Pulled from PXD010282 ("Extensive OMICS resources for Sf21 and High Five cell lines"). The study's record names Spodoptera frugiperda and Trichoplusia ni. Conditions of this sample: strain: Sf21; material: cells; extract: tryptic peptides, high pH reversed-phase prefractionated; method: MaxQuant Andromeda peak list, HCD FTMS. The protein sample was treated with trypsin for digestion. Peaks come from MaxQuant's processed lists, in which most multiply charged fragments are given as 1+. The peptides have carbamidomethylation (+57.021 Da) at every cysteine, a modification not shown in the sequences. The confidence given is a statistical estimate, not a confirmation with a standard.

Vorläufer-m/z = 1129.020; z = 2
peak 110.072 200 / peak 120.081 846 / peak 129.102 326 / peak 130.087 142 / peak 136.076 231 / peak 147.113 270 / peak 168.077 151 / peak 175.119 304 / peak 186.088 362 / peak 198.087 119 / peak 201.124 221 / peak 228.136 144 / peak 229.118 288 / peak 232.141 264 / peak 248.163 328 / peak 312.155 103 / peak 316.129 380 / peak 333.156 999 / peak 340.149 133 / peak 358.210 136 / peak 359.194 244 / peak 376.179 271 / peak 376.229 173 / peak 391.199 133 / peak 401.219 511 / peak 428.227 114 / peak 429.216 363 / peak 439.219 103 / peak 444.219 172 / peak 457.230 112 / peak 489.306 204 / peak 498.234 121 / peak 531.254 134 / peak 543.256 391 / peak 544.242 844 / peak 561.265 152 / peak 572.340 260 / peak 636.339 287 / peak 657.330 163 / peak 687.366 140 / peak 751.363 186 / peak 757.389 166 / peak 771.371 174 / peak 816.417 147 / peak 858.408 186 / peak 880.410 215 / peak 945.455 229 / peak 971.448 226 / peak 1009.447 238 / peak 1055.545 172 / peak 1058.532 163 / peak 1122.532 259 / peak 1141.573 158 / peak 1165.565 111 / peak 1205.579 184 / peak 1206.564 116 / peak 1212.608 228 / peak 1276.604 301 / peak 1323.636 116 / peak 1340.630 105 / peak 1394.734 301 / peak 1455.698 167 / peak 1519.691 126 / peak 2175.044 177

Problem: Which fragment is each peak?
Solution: 147.113 -> y1 +K, 248.163 -> y2 +T, 489.306 -> y4 +LQ, 636.339 -> y5 +M[+15.9949], 751.363 -> y6 +D, 880.410 -> y7 +E, 1009.447 -> y8 +E, 1122.532 -> y9 +L, 1340.630 -> y11 +AM[+15.9949], 186.088 -> b2 +QG, 333.156 -> b3 +F, 561.265 -> b5 +LD, 129.102 -> y1-H2O, 130.087 -> y1-NH3, 358.210 -> y3-H2O, 359.194 -> y3-NH3, 572.340 -> y5-CH4SO, 687.366 -> y6-CH4SO, 945.455 -> y8-CH4SO, 1058.532 -> y9-CH4SO, 1205.579 -> y10-CH4SO, 1276.604 -> y11-CH4SO, 1519.691 -> y13-CH4SO, 168.077 -> b2-H2O, 316.129 -> b3-NH3, 428.227 -> b4-H2O, 429.216 -> b4-NH3, 543.256 -> b5-H2O, 544.242 -> b5-NH3, 657.330 -> b6-NH3, 771.371 -> b7-H2O, 971.448 -> b9-NH3, 201.124 -> int. LD-CO, 229.118 -> int. LD, 457.230 -> int. LDLD, 120.081 -> imm(F)

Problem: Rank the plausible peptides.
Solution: QGFLDLDQAM[+15.9949]LEEDM[+15.9949]LQTK, 0.99

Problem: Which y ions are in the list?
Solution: y1, y2, y4, y5, y6, y7, y8, y9 and y11.

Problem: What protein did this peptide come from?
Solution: protein-serine/threonine phosphatase (SFRICE_020230, A0A2H1V6I6, Spodoptera frugiperda), residues 128 to 146 (other genes whose proteins hold it: 1).